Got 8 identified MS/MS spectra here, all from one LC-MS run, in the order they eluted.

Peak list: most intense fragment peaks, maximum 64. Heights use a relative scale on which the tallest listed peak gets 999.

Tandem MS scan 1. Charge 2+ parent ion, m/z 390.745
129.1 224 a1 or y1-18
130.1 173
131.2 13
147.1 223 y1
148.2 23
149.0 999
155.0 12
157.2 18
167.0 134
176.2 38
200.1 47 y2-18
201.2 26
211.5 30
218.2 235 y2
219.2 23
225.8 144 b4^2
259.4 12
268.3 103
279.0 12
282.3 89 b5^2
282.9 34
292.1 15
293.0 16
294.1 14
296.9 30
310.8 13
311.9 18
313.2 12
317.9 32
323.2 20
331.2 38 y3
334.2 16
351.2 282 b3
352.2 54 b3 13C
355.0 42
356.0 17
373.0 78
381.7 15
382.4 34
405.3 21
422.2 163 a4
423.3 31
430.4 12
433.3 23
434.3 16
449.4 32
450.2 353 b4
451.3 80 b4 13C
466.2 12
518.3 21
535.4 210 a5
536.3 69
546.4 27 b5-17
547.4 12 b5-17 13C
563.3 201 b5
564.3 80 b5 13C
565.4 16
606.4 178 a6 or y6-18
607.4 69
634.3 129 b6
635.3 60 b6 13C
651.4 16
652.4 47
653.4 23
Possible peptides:
* RGHVLAK (high, 95%)

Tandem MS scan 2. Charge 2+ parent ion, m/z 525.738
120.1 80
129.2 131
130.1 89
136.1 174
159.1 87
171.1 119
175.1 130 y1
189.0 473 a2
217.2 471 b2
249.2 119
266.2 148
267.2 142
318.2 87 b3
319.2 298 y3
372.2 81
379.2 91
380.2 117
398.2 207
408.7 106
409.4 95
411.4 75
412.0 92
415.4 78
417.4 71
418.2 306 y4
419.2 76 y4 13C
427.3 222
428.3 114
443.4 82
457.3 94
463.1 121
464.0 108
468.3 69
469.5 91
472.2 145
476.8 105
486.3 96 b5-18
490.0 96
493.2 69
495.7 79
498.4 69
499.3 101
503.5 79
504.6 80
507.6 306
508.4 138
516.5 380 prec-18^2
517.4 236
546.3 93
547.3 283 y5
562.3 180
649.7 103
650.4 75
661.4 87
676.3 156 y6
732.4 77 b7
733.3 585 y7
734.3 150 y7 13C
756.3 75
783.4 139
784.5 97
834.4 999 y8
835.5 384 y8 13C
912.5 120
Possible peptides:
* SETGEEVGSR (very high, 99%)

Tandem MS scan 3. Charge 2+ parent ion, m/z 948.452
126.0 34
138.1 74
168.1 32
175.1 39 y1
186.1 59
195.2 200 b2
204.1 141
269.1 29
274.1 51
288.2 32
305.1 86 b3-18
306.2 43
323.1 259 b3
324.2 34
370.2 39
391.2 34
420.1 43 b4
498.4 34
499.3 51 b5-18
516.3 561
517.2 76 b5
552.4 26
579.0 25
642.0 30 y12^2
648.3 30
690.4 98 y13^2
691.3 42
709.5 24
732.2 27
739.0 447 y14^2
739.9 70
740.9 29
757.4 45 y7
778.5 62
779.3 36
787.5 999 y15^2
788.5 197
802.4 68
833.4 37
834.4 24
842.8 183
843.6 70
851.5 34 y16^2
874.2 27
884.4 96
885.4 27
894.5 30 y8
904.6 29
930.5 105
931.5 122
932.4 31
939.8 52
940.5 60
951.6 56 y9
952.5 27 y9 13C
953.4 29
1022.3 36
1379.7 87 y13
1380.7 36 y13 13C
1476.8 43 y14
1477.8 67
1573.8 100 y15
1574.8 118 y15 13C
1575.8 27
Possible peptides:
* GHQPPPEMAGHSLASSHR (very high, 99%)

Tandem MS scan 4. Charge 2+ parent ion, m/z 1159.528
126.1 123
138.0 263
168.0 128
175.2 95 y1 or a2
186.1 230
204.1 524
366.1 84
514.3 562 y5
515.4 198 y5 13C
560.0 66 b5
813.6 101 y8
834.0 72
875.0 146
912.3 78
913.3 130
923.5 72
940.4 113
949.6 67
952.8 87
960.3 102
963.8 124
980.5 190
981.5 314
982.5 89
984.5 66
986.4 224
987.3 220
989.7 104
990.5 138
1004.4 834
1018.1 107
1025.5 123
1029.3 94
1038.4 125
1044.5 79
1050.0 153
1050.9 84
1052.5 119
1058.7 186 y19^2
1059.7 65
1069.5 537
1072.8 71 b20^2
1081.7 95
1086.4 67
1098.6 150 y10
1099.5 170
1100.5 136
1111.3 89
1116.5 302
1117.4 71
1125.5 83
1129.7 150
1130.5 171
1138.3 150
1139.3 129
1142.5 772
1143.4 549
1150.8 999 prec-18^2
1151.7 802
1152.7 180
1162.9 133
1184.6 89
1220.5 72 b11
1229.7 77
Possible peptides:
* MAHGYGEESEEERGLEPGKGR (high, 90%)

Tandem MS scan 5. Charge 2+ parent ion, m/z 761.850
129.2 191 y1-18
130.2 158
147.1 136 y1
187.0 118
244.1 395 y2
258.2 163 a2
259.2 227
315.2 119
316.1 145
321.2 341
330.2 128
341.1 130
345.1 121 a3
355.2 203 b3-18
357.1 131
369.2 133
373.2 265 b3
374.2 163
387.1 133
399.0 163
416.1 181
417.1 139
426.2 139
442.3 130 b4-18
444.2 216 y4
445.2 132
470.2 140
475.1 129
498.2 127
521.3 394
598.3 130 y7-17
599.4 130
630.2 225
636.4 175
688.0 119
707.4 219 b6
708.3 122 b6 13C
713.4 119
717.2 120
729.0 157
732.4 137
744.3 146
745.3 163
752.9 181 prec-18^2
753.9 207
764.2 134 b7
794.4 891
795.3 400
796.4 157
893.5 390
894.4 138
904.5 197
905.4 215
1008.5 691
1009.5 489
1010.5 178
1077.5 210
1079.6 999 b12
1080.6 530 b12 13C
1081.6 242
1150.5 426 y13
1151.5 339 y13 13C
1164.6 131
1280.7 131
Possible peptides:
* ERSSSC(cam)GSGGGGISPK (high, 90%)

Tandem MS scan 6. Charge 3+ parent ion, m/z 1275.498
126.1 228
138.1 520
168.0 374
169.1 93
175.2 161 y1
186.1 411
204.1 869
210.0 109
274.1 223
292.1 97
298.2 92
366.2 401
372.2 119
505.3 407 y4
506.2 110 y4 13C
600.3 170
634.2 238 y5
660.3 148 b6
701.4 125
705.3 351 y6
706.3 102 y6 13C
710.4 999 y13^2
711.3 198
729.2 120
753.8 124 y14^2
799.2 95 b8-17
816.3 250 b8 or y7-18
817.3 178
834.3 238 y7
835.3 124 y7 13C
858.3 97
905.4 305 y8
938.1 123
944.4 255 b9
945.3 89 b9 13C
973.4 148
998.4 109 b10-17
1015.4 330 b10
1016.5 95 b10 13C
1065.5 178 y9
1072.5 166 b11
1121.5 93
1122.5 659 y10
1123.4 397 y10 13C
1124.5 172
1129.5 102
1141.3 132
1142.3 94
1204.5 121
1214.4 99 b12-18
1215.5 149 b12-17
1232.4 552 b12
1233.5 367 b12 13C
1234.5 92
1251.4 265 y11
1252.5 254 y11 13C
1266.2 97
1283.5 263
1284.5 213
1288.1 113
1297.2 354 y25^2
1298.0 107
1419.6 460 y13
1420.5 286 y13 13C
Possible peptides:
* C(cam)PGC(cam)GQGVQAGC(cam)PGGC(cam)VEEEDGGSPAEGC(cam)AEAEGC(cam)LR (high, 90%)

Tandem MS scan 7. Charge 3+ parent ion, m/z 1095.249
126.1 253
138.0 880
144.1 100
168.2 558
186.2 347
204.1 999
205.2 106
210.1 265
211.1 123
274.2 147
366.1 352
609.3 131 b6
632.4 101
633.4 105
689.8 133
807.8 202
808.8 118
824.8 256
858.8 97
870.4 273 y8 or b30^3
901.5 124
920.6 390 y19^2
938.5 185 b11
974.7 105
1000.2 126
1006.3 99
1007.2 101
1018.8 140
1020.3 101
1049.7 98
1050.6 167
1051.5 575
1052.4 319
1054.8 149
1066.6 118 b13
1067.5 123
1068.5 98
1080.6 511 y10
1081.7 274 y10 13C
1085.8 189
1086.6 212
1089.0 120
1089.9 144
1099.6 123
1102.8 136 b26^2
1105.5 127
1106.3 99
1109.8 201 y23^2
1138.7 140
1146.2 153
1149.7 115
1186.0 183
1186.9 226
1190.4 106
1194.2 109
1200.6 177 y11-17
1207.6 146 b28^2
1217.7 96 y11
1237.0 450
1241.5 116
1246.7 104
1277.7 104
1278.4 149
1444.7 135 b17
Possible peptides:
* SLSALHGAGGSAGPPALPGAPAASAHPLPPGPLFSR (high, 90%)

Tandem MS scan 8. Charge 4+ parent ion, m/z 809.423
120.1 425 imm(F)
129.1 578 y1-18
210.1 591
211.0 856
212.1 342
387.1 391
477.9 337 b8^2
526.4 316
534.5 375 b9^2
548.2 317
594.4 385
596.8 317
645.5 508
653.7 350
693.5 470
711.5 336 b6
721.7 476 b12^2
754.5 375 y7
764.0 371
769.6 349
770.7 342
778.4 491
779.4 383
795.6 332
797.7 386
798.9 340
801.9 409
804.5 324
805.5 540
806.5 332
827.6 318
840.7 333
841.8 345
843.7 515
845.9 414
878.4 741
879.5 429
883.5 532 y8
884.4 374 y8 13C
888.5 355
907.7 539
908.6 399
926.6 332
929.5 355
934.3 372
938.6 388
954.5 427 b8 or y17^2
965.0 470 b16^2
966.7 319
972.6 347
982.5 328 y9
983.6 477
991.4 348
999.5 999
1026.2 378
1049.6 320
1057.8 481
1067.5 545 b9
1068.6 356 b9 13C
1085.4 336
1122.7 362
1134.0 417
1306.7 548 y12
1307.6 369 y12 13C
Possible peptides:
* MSHNKLQDIPYNIFNLPNIVELSVGHNK (high, 90%)

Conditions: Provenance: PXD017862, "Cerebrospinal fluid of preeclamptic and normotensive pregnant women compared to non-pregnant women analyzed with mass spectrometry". The sample was prepared from Homo sapiens. Experimental condition: material: cerebrospinal fluid. Proteins were cut into peptides with trypsin. Mass spectrometer used: Orbitrap Fusion Lumos. The fragment scans are low resolution (about ±0.5 m/z).